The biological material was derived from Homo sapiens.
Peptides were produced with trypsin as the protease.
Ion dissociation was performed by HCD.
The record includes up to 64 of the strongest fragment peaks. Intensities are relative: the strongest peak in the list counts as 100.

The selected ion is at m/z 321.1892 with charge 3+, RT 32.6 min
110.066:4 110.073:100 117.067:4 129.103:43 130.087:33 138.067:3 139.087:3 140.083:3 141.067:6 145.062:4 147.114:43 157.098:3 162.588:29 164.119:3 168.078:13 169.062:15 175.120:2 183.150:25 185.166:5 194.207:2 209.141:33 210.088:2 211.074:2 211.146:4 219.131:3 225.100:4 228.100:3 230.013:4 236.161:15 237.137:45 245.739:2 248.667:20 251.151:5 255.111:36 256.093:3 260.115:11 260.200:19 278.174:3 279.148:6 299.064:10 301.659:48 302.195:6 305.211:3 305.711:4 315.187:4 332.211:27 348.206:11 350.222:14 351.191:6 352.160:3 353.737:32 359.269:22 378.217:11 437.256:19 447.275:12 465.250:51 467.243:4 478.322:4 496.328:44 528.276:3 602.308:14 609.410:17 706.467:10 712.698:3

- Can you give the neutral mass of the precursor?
  Using (m/z − 1.00728) × 3, the mass is 960.546 Da.

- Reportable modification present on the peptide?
  Affirmative: cyclisation to pyroglutamate on the N-terminus.

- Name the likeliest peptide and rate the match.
  [-17.0265]-QGSPIHVLK (0.99)

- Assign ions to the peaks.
  imm(H) = 110.073, y_4 = 496.328, y_1-H2O = 129.103, y_1 = 147.114, y_1-NH3 = 130.087, y_6(2+) = 353.737, y_3 = 359.269, y_4(2+) = 248.667, y_2 = 260.200, y_5 = 609.410, b_2 = 169.062, y_6(3+) = 236.161, int(IHV) = 350.222, int(PIHV) = 447.275, int(PIH) = 348.206, y_6 = 706.467, a_2 = 141.067, parent-H2O(3+) = 315.187, y_5(2+) = 305.211, b_3 = 256.093, a_3 = 228.100